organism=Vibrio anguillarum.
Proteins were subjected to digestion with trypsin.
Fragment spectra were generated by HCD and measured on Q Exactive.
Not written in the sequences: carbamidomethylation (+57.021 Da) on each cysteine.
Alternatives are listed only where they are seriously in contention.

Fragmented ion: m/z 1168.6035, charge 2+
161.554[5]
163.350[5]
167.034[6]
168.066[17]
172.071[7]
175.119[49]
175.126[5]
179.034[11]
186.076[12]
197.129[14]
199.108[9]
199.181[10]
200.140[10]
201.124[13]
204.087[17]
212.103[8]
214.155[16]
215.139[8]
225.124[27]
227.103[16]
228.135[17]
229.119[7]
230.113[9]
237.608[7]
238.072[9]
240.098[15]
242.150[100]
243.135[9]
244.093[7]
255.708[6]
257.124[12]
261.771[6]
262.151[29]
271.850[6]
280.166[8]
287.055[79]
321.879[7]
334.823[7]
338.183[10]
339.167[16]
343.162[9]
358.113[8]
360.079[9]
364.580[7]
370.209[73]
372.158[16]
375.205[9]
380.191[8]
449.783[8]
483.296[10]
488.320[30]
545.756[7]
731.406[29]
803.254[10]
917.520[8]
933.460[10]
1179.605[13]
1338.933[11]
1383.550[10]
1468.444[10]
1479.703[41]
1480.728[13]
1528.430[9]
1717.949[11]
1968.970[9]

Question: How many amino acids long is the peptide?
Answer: A total of 20 residues.

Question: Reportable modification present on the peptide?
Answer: No, there is none to report.

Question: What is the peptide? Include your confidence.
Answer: IQQINFIGNEVFSDQDLLSR
Confidence in the match: 0.99
Alternative assignments: none in contention

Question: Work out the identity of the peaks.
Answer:
mz,ion
175.119,y1
262.151,y2
488.320,y4
731.406,y6
933.460,y8
1179.605,y10
1479.703,y13
242.150,b2
370.209,b3
483.296,b4
225.124,b2-NH3
214.155,a2
172.071,internal-GN
200.140,internal-IN-CO
201.124,internal-LS
228.135,internal-IN
229.119,internal-EV
244.093,internal-NE
257.124,internal-QQ
343.162,internal-NEV
375.205,internal-INF

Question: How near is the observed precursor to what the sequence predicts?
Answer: theoretical_mz=1168.5977; error=+5.0 ppm.

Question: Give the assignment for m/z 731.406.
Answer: m/z 731.406 is y6: the last 6 residues (QDLLSR), charge 1+.

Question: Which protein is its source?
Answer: Outer membrane protein assembly factor BamA (bamA, A0ABR9Z2X7), residues 177 to 196.